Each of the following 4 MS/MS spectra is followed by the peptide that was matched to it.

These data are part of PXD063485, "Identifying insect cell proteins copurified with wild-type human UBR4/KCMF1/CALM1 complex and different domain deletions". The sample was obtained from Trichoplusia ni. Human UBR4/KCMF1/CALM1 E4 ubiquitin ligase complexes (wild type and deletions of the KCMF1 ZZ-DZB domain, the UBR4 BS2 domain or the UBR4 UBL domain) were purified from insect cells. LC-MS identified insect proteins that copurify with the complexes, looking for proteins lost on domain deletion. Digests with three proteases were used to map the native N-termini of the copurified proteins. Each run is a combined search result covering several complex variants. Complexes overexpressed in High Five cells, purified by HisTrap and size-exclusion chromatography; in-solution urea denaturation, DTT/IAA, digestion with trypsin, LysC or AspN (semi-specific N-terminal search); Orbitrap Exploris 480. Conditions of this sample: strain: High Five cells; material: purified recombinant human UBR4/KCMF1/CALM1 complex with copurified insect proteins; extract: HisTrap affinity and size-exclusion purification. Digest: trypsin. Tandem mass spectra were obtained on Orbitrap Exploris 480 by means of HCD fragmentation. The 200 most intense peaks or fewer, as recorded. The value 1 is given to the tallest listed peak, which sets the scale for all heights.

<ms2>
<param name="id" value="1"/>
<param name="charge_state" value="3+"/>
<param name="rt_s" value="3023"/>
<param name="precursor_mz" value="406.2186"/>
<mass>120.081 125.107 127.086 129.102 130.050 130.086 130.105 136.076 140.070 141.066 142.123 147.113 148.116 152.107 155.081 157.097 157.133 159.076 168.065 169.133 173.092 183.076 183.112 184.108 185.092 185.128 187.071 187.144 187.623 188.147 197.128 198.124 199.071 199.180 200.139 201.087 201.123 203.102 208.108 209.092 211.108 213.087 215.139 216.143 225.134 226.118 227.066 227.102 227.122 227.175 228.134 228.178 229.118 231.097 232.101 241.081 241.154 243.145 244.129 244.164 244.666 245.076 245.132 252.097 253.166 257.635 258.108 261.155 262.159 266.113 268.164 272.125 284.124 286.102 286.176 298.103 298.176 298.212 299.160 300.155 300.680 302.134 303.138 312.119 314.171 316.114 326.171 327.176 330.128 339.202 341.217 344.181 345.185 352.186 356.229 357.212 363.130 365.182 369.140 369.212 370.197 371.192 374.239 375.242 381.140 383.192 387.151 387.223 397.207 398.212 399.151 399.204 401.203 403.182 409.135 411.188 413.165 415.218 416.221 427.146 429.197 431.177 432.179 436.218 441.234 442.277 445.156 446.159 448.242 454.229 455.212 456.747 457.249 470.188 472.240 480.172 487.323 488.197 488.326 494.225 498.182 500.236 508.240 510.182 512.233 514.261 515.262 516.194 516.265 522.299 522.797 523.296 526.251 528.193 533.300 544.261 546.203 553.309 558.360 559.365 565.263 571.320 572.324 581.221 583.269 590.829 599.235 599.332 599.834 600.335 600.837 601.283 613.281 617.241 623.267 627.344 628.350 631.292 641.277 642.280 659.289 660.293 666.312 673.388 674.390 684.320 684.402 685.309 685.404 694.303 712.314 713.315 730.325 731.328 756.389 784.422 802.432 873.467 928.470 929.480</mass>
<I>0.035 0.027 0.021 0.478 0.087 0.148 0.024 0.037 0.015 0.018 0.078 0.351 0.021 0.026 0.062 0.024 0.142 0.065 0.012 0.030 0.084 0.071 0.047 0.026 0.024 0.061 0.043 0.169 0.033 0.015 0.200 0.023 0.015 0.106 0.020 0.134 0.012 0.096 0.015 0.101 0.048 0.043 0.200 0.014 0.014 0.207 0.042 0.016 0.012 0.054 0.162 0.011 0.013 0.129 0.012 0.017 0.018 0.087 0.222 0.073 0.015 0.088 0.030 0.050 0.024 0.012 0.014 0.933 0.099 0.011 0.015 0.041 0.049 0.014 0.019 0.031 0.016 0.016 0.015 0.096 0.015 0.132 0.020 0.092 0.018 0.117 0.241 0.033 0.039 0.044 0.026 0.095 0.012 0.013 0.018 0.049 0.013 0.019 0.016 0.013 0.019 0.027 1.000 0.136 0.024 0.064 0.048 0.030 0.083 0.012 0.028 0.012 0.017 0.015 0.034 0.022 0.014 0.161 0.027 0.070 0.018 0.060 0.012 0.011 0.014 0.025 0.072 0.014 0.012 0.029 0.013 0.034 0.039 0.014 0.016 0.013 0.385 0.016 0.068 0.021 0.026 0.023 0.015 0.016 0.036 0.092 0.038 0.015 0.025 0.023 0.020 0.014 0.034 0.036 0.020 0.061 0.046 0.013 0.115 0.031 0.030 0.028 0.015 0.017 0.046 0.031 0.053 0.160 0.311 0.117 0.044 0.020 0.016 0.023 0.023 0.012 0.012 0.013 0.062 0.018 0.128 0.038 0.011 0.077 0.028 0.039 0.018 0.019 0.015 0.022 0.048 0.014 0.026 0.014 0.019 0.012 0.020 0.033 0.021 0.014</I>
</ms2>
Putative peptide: LTEAEDAIINK (prob. 0.99)
Elemental formula: C52H89N13O20
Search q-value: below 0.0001
Identified fragments:
374.239,y3
261.155,y2
129.102,y1-H2O
487.323,y4
147.113,y1
326.171,b3-H2O
244.129,y2-NH3
215.139,b2
197.128,b2-H2O
187.144,a2
228.134,internal IN
415.218,b4
130.086,y1-NH3
157.133,internal AI-CO
375.242,y3 iso1
201.087,internal EA
302.134,internal TEA
231.097,internal TE
659.289,b6
316.114,internal AED
558.360,y5
199.180,internal II-CO
262.159,y2 iso1
300.155,internal DAI
203.102,internal TE-CO
344.181,b3
312.119,internal EAE-H2O
245.076,internal ED
243.145,y2-H2O
173.092,internal EA-CO
397.207,b4-H2O
673.388,y6
244.164,y4(2+)
445.156,internal EAED
183.076,internal EA-H2O
488.326,y4 iso1
159.076,internal DA-CO
641.277,b6-H2O
544.261,b5
185.128,internal AI
431.177,internal TEAE
227.175,internal II
357.212,y3-NH3
284.124,internal TEA-H2O
712.314,b7-H2O
387.151,internal AEDA
213.087,internal TE-H2O
187.071,internal DA
227.066,internal ED-H2O
330.128,internal EAE
660.293,b6 iso1
526.251,b5-H2O
327.176,b3-H2O iso1
187.623,y3(2+)
873.467,y8
298.103,internal AED-H2O
559.365,y5 iso1
387.223,a4
674.390,y6 iso1
416.221,b4 iso1
730.325,b7
341.217,internal IIN
516.265,a5
130.105,y1-H2O iso1
148.116,y1 iso1
802.432,y7
303.138,internal TEA iso1
200.139,internal IN-CO
642.280,b6-H2O iso1
356.229,y3-H2O
429.197,internal EDAI
298.212,internal AII
244.666,y4(2+) iso1
188.147,a2 iso1
731.328,b7 iso1
446.159,internal EAED iso1
713.315,b7-H2O iso1
216.143,b2 iso1
631.292,a6
432.179,internal TEAE iso1
232.101,internal TE iso1
784.422,y7-H2O
398.212,b4-H2O iso1
345.185,b3 iso1
228.178,internal II iso1

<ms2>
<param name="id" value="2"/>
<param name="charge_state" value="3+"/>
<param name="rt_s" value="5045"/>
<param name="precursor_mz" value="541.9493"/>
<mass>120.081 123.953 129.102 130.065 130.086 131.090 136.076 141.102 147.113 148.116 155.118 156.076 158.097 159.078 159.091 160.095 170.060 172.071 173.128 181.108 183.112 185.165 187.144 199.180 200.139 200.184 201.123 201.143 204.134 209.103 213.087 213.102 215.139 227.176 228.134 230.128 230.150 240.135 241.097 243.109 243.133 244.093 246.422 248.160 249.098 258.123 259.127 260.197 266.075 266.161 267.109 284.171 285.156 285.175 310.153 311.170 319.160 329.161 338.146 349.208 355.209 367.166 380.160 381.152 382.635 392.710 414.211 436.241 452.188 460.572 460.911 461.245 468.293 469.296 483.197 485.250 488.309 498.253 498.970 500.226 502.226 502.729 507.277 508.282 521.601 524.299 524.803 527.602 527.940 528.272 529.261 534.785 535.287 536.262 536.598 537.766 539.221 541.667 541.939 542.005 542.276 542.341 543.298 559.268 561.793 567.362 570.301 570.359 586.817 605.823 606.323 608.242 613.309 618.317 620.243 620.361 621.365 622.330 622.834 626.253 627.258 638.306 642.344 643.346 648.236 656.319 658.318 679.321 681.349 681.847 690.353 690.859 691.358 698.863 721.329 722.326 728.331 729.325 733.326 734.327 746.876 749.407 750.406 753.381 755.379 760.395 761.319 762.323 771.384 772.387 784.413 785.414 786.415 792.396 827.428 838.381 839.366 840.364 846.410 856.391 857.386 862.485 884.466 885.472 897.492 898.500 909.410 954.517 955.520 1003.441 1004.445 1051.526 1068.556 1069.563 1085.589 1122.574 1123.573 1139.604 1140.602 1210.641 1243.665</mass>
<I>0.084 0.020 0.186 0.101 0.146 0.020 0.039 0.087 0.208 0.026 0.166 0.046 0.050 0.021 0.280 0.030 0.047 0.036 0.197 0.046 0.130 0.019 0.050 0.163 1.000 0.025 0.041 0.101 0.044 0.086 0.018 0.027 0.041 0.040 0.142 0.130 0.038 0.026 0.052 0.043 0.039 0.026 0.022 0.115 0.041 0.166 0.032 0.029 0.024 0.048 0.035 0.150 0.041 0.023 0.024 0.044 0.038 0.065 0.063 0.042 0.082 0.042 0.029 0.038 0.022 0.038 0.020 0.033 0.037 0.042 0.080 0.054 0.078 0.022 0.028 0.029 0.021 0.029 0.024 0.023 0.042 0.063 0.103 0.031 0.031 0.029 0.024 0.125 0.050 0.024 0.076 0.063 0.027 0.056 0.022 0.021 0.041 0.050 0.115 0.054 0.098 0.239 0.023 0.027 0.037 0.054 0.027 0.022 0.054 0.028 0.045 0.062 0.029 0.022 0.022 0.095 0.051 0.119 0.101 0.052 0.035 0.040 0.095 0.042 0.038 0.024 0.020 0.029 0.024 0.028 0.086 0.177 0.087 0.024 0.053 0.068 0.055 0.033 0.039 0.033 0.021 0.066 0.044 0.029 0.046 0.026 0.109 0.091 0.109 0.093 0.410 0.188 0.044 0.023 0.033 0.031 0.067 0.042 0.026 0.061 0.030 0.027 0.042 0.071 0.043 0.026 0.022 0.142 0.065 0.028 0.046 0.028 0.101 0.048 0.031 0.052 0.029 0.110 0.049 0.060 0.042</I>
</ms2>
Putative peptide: NIWAANGIGC[Carbamidomethyl]VLAHK (prob. 0.90)
Elemental formula: C72H114N22O19S
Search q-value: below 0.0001
Identified fragments:
200.139,a2
784.413,y7
159.091,immonium W
147.113,y1
785.414,y7 iso1
129.102,y1-H2O
284.171,y2
130.086,y1-NH3
954.517,y9
228.134,b2
1139.604,y11
201.143,a2 iso1
1068.556,y10
690.353,y13-NH3(2+)
355.209,y3
468.293,y4
329.161,internal WAA
955.520,y9 iso1
534.785,y10(2+)
1210.641,y12
567.362,y5
1122.574,y11-NH3
1140.602,y11 iso1
266.161,y2-H2O
1069.563,y10 iso1
786.415,y7 iso2
897.492,y8
243.109,internal ANG
285.156,internal NGI
392.710,y7(2+)
561.793,y11-NH3(2+)
160.095,immonium W iso1
485.250,b4
1123.573,y11-NH3 iso1
605.823,y12(2+)
1051.526,y10-NH3
570.301,y11(2+)
535.287,y10(2+) iso1
148.116,y1 iso1
898.500,y8 iso1
698.863,y13(2+)
285.175,y2 iso1
469.296,y4 iso1
131.090,y1-NH3 iso1
414.211,b3

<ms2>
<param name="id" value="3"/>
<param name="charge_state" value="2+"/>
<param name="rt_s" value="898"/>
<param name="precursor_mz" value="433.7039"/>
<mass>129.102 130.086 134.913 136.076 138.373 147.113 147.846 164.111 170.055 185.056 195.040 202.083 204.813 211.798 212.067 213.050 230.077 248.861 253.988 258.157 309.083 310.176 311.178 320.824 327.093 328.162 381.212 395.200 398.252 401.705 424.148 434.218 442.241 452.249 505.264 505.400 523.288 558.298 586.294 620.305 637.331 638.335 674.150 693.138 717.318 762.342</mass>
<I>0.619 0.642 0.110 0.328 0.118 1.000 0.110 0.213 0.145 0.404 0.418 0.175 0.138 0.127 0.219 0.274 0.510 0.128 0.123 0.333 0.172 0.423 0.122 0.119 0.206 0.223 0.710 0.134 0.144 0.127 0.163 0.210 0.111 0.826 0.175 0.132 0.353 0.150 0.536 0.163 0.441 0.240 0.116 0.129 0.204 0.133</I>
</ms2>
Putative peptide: DNNAAAYK (prob. 0.99)
Elemental formula: C36H55N11O14
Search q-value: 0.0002
Identified fragments:
147.113,y1
452.249,y4
381.212,y3
130.086,y1-NH3
129.102,y1-H2O
230.077,b2
637.331,y6
310.176,y2
523.288,y5
136.076,immonium Y
213.050,b2-NH3
638.335,y6 iso1
328.162,internal NAAA
212.067,b2-H2O
327.093,b3-NH3
202.083,a2
620.305,y6-NH3
311.178,y2 iso1

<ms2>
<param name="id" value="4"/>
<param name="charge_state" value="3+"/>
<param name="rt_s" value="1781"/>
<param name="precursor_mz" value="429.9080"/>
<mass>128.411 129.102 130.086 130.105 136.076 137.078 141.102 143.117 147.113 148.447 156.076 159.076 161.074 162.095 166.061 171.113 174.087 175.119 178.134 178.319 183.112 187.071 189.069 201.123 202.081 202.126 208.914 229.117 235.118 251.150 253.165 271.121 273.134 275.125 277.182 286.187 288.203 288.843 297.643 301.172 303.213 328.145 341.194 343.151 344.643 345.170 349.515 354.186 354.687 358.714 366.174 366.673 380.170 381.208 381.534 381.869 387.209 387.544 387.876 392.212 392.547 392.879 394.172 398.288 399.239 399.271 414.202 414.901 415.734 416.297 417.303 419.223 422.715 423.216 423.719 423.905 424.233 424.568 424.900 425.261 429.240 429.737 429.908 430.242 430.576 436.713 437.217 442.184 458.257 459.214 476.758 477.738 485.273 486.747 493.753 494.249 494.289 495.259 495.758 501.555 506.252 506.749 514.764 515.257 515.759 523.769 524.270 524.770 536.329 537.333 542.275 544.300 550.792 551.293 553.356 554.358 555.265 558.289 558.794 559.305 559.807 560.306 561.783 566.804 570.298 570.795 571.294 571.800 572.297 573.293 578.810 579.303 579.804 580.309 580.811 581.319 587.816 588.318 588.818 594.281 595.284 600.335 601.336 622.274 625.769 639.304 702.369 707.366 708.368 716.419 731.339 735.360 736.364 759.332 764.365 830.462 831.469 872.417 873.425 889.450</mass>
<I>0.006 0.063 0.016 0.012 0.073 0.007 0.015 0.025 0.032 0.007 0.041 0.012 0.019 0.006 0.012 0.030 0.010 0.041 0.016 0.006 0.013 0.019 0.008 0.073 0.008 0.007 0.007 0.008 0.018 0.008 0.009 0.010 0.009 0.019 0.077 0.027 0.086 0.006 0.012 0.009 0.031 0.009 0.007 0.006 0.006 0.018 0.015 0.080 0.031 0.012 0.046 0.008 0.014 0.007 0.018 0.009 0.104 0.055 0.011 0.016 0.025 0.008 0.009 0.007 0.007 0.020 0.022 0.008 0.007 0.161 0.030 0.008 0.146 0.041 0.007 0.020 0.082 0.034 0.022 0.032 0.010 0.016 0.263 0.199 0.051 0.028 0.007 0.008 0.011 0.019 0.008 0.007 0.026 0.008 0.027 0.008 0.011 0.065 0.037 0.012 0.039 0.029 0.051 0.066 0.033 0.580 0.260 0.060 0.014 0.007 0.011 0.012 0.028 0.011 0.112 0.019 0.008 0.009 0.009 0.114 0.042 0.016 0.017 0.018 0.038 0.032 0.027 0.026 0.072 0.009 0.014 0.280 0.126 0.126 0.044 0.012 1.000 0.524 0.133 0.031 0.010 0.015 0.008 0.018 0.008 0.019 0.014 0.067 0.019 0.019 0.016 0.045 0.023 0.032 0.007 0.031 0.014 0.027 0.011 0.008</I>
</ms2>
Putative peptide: LGMRNYHLRK (prob. 0.99)
Elemental formula: C56H94N20O13S
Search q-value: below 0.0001
Identified fragments:
587.816,y9(2+)
588.318,y9(2+) iso1
579.303,y9-NH3(2+)
429.908,prec(3+)
430.242,prec(3+) iso1
416.297,y3
588.818,y9(2+) iso2
580.309,y9-NH3(2+) iso2
579.804,y9-NH3(2+) iso1
559.305,y8(2+)
553.356,y4
424.233,prec-NH3(3+)
277.182,y4(2+)
136.076,immonium Y
572.297,b5
707.366,a6
129.102,y1-H2O
430.576,prec(3+) iso2
735.360,b6
580.811,y9-NH3(2+) iso3
559.807,y8(2+) iso1
424.568,prec-NH3(3+) iso1
147.113,y1
303.213,y2
830.462,y6
171.113,b2
417.303,y3 iso1
550.792,y8-NH3(2+)
436.713,b7(2+)
872.417,b7
286.187,y2-NH3
485.273,y7-NH3(2+)
143.117,a2
736.364,b6 iso1
424.900,prec-NH3(3+) iso2
423.905,prec-H2O(3+)
399.271,y3-NH3
716.419,y5
161.074,internal GM-CO
459.214,internal GMRN
708.368,a6 iso1
554.358,y4 iso1
345.170,internal GMR
130.086,y1-NH3
392.212,y9(3+)
560.306,y8(2+) iso2
536.329,y4-NH3
831.469,y6 iso1
358.714,y5(2+)
544.300,a5
130.105,y1-H2O iso1
458.257,b4
873.425,b7 iso1
551.293,y8-NH3(2+) iso1
189.069,internal GM
251.150,internal HL
555.265,b5-NH3
437.217,b7(2+) iso1
415.734,y6(2+)
137.078,immonium Y iso1
398.288,y3-H2O
537.333,y4-NH3 iso1